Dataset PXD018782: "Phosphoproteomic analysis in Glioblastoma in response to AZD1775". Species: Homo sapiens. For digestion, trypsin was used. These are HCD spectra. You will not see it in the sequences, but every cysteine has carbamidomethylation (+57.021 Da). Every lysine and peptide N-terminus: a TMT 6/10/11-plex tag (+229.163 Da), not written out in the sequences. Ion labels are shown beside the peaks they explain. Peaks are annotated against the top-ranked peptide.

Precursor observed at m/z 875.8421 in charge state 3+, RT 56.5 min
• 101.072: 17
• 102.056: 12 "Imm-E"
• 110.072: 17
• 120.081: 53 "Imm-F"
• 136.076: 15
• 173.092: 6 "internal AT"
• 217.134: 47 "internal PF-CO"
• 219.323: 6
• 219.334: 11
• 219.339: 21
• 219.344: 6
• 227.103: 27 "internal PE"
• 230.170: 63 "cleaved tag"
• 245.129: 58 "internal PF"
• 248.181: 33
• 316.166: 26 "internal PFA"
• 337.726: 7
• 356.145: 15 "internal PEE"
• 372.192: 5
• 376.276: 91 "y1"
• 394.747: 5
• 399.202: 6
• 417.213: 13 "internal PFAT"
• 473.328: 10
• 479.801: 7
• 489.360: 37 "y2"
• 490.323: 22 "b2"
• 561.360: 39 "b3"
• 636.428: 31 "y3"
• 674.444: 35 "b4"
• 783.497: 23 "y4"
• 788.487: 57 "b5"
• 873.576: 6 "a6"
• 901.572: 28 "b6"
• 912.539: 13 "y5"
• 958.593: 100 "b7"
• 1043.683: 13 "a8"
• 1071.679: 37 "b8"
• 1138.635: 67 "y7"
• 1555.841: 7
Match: LFALNLGLPFATPEEFFLK, confident
Modifications: only the fixed ones; Elemental formula: C124[13C]8H199N23[15N]2O30; Intensity explained: 84%; Species: Homo sapiens; Observed mass: 2624.504 Da; Order taken from the database: L1-F2, P9-T12, P13-E14